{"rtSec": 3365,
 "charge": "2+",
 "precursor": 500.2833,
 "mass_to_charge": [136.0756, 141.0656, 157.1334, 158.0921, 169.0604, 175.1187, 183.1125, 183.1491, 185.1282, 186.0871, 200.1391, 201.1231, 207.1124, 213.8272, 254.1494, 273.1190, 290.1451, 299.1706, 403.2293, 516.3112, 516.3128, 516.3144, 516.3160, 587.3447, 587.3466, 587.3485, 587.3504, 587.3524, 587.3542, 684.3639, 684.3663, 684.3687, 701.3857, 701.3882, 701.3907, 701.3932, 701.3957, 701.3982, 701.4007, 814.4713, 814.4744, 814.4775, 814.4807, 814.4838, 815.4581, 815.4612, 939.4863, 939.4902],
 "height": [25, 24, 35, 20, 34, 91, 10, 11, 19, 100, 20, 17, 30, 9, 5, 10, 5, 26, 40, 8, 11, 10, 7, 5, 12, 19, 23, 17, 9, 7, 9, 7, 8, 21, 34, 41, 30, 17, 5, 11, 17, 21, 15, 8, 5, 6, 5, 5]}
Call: ANINALIDR
Conf.: 99%
Also possible: n/a
Matched intensity: 52%
Cleavages seen: 7 of 8
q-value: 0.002
Order not shown by the fragments: A1-N2
Peak labels: 186.0871 b2 | 175.1187 y1 | 701.3932 y6 | 403.2293 y3 | 157.1334 AL-CO internal | 169.0604 b2-NH3 | 299.1706 b3 | 587.3504 y5 | 814.4775 y7 | 158.0921 a2 | 185.1282 AL internal | 516.3144 y4 | 273.1190 y2-NH3 | 684.3687 y6-NH3 | 290.1451 y2

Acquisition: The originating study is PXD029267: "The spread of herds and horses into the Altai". Sample details: organism: Homo sapiens; material: dental calculus (ancient). Enzyme used for proteolysis: trypsin. The peptides were measured on Q Exactive HF.